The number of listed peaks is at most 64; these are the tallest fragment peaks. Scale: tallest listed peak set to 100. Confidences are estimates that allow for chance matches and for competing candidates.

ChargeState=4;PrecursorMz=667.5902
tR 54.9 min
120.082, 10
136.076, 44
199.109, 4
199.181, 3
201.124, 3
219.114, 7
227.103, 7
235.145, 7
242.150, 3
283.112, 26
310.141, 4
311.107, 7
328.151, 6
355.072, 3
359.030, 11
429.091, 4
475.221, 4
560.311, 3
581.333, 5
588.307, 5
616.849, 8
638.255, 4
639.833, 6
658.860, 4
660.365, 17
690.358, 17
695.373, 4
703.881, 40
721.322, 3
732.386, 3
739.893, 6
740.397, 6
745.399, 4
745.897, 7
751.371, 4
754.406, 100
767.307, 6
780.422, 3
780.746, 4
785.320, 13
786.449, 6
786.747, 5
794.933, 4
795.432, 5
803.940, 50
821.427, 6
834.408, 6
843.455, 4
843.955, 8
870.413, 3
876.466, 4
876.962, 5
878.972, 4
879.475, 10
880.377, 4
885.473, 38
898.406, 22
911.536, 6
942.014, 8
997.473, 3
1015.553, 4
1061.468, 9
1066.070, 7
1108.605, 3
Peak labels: y10^2 581.333, y11^2 616.849, y12^2 660.365, y13^2 703.881, y14^2 754.406, y15^2 803.940, y16^2 885.473, y17^2 942.014, y18^2 1015.553, y19^2 1066.070, b2 311.107, b5 638.255, b6 785.320, b7 898.406, b8 1061.468, y6-NH3 690.358, y13-NH3^2 695.373, y14-H2O^2 745.399, y14-NH3^2 745.897, y15-H2O^2 794.933, y15-NH3^2 795.432, y16-H2O^2 876.466, y16-NH3^2 876.962, b6-CH4SO 721.322, b6-H2O 767.307, b7-CH4SO 834.408, b8-CH4SO 997.473, a2 283.112, a7 870.413, PE-CO internal 199.109, VT internal 201.124, AF internal 219.114, PE internal 227.103, AGI internal 242.150, PET-H2O internal 310.141, PET internal 328.151, PETF internal 475.221, PETFL internal 588.307, PETFLY internal 751.371, immonium F 120.082, immonium Y 136.076
Proposed peptide: M[Oxidation]YPETFLYVTSSAGIRQAFREGK
Reliability: 0.99
Mods: oxidation on M1
Monoisotopic mass: 2666.3163 Da
Explained intensity: 81%
Protein match: Dipeptidase 1 (DPEP1, P16444)
Residues: 111-133
Organism: Homo sapiens

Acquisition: The sample was prepared from Homo sapiens. Protein digestion was performed with trypsin. The method of fragmentation was HCD.